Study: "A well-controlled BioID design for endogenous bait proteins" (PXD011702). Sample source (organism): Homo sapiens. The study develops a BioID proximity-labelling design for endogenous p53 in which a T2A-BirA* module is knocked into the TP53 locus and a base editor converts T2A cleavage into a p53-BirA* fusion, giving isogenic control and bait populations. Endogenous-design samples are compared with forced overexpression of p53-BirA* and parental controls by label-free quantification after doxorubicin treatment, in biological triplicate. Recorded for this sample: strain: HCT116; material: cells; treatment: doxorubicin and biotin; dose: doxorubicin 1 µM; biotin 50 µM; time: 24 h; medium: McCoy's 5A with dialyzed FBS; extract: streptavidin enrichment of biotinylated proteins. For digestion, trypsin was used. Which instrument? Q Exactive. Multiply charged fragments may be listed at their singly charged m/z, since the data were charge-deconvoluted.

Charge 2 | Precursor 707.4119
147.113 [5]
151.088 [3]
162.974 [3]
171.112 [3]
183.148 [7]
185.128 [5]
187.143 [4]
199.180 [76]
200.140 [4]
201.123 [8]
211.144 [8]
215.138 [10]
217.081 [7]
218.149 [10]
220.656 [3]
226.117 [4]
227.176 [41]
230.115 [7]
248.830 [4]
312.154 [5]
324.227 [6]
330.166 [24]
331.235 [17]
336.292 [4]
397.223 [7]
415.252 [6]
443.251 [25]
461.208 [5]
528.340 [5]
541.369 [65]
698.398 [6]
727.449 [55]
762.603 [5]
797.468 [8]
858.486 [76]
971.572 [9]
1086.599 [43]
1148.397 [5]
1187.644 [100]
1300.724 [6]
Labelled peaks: 147.113 y1 +K, 218.149 y2 +A, 331.235 y3 +I, 541.369 y5 +PI, 727.449 y6 +W, 858.486 y7 +M, 971.572 y8 +I, 1086.599 y9 +D, 1187.644 y10 +T, 1300.724 y11 +L, 227.176 b2 +IL, 443.251 b4 +TD, 200.140 y2-H2O, 201.123 y2-NH3, 199.180 a2, 415.252 a4, 698.398 precursor-H2O++, 183.148 internal PI-CO, 185.128 internal IA, 187.143 internal LT-CO, 211.144 internal PI, 215.138 internal LT, 217.081 internal TD, 312.154 internal LTD-H2O, 324.227 internal PII, 330.166 internal LTD, 397.223 internal WPI, 461.208 internal TDIM
Top hit: ILTDIMWPIIAK (99%)
Calculated mass: 1412.8101 Da; Cleavages seen: 10 of 11